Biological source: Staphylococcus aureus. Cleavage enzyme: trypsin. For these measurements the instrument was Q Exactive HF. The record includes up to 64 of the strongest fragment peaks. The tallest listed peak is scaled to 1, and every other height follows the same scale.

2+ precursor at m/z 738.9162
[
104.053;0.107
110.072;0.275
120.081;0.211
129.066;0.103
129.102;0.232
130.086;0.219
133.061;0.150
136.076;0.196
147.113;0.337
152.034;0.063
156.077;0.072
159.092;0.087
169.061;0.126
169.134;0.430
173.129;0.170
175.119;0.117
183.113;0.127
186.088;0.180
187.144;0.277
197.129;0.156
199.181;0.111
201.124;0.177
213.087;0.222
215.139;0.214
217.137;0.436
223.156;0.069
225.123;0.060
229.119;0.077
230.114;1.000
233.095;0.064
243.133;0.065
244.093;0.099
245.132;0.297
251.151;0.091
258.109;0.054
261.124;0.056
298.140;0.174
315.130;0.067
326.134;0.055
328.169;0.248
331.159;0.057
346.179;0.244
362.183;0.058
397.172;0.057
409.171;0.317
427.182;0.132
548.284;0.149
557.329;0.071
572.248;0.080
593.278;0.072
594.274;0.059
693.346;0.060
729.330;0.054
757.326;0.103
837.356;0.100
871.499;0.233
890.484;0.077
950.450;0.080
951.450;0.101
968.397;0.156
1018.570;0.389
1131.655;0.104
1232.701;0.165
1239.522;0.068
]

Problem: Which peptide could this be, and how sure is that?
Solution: IMTIFGTRPEAIK - 99%

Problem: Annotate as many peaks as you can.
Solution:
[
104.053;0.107 M immonium
110.072;0.275 ?
120.081;0.211 F immonium
129.066;0.103 ?
129.102;0.232 y(1)-H2O
130.086;0.219 y(1)-NH3
133.061;0.150 ?
136.076;0.196 ?
147.113;0.337 y(1)
152.034;0.063 ?
156.077;0.072 ?
159.092;0.087 ?
169.061;0.126 ?
169.134;0.430 ?
173.129;0.170 ?
175.119;0.117 ?
183.113;0.127 ?
186.088;0.180 ?
187.144;0.277 ?
197.129;0.156 ?
199.181;0.111 ?
201.124;0.177 ?
213.087;0.222 ?
215.139;0.214 ?
217.137;0.436 a(2)
223.156;0.069 ?
225.123;0.060 ?
229.119;0.077 ?
230.114;1.000 ?
233.095;0.064 ?
243.133;0.065 ?
244.093;0.099 ?
245.132;0.297 b(2)
251.151;0.091 ?
258.109;0.054 ?
261.124;0.056 ?
298.140;0.174 internal-PEA
315.130;0.067 ?
326.134;0.055 ?
328.169;0.248 b(3)-H2O
331.159;0.057 ?
346.179;0.244 b(3)
362.183;0.058 ?
397.172;0.057 ?
409.171;0.317 ?
427.182;0.132 ?
548.284;0.149 ?
557.329;0.071 y(5)
572.248;0.080 ?
593.278;0.072 ?
594.274;0.059 ?
693.346;0.060 ?
729.330;0.054 ?
757.326;0.103 ?
837.356;0.100 ?
871.499;0.233 y(8)
890.484;0.077 ?
950.450;0.080 ?
951.450;0.101 ?
968.397;0.156 ?
1018.570;0.389 y(9)
1131.655;0.104 y(10)
1232.701;0.165 y(11)
1239.522;0.068 ?
]

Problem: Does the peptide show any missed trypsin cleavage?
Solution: It has none.

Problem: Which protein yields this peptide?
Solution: UDP-N-acetylglucosamine 2-epimerase (non-hydrolyzing) (TMSFP482_19950, A0A5S9EVJ1), residues 5 to 17 (other genes whose proteins hold it: 7).

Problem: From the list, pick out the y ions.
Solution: y1, y5, y8, y9, y10 and y11.